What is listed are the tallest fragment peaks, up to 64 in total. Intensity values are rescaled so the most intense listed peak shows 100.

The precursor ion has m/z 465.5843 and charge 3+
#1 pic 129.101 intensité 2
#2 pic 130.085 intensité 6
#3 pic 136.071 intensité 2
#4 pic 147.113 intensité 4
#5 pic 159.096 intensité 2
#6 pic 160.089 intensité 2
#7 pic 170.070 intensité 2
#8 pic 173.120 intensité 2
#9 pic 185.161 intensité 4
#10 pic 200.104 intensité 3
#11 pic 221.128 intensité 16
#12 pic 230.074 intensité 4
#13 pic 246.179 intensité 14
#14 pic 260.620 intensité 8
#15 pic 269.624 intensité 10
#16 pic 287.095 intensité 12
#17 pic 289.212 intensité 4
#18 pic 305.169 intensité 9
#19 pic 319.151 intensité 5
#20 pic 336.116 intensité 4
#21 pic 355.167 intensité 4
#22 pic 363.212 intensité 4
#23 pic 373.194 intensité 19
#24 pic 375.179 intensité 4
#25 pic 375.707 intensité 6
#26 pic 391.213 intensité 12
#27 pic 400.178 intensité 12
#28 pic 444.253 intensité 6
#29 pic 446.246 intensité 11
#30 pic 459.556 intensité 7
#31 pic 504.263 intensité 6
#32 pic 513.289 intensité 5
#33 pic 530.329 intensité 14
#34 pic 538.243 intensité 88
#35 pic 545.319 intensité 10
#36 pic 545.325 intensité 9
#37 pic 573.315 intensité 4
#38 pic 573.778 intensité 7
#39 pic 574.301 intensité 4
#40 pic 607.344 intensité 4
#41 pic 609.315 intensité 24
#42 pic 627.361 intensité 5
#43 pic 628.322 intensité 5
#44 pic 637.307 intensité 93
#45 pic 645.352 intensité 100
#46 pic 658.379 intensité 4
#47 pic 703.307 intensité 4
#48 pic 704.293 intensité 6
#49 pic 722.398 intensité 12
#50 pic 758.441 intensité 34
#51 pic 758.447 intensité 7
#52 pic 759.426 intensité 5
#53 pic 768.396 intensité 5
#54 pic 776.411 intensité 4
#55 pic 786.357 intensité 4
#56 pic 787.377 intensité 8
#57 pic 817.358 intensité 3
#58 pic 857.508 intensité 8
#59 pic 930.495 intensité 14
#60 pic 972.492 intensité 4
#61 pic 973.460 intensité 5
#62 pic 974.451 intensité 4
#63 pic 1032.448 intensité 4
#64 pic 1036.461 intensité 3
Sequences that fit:
1. RFSM[+15.9949]VIDNGIVK - 99%
PTMs: oxidation on M4
Molecular formula: C61H103N17O18S
Mass error: -5.5 ppm
Cleavages seen: 8 of 11
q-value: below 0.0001
Neutral mass: 1393.731 Da
Order taken from the database: R1-S3, N8-G9
Peak labels: 147.113 = y1 +K; 246.179 = y2 +V; 530.329 = y5 +NGI; 645.352 = y6 +D; 758.441 = y7 +I; 857.508 = y8 +V; 391.213 = b3 +RFS; 538.243 = b4 +M[+15.9949]; 269.624 = b4++; 637.307 = b5 +V; 319.151 = b5++; 375.707 = b6++ +I; 1036.461 = b9 +DNG; 129.101 = y1-H2O; 130.085 = y1-NH3; 513.289 = y5-NH3; 627.361 = y6-H2O; 628.322 = y6-NH3; 373.194 = b3-H2O; 260.620 = b4-H2O++; 573.315 = b5-CH4SO; 972.492 = b9-CH4SO; 363.212 = a3; 609.315 = a5; 444.253 = prec-CH4SO+++; 230.074 = int DN; 287.095 = int DNG; 400.178 = int IDNG

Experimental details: Digest: trypsin.